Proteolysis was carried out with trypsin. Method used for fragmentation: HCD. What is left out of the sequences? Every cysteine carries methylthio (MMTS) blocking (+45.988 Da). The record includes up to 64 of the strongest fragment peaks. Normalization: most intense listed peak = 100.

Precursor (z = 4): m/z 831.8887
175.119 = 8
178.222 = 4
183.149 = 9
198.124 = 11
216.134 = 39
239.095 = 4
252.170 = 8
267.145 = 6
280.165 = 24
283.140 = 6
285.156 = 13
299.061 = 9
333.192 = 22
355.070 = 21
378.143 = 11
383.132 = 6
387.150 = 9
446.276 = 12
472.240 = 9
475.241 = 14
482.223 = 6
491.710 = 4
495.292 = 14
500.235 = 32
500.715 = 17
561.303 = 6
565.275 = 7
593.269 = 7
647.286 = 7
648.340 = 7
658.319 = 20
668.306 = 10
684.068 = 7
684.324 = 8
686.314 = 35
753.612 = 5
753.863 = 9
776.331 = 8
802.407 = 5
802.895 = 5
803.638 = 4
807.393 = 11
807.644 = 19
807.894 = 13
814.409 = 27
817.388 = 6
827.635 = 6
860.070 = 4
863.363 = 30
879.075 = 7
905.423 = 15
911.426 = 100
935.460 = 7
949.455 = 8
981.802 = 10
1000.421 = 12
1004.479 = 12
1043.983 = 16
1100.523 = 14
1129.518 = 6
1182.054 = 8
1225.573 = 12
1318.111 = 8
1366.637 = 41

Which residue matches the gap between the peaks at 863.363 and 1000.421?
The distance between the peaks is 137.058, which fits the residue mass of histidine (H), 137.059.

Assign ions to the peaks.
y1: 175.119
y3: 475.241
y5: 647.286
y6: 776.331
y7: 863.363
y8: 1000.421
y8(2+): 500.715
y19(2+): 1043.983
y20(2+): 1100.523
y21(2+): 1182.054
y22(2+): 1225.573
y22(3+): 817.388
y23(3+): 860.070
y24(2+): 1318.111
y24(3+): 879.075
y25(2+): 1366.637
y25(3+): 911.426
b2: 216.134
b3: 383.132
b5: 593.269
y8-H2O(2+): 491.710
b2-H2O: 198.124
b3-H3PO4: 285.156
b5-H3PO4: 495.292
a5: 565.275
parent-H3PO4(4+): 807.393
parent-NH3(4+): 827.635
internal PGQ: 283.140
internal S(ph)PI: 378.143
parent-H3PO4(4+) M+1: 807.644
parent-H3PO4(4+) M+2: 807.894

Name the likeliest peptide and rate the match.
SKS(ph)PIPGQSYLGTERPSSVSSVHSEGDYHR 90%; S(ph)KSPIPGQSYLGTERPSSVSSVHSEGDYHR 5%
The doubt is over which residue is modified.

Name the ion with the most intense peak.
m/z 911.426: y25(3+), the last 25 residues (PGQSYLGTERPSSVSSVHSEGDYHR), charge 3+.

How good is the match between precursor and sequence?
Using the theoretical m/z of 831.8875, one obtains an error of +1.5 ppm.

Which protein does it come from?
Nuclear receptor corepressor 1 (Ncor1, Q60974), residues 2348 to 2377.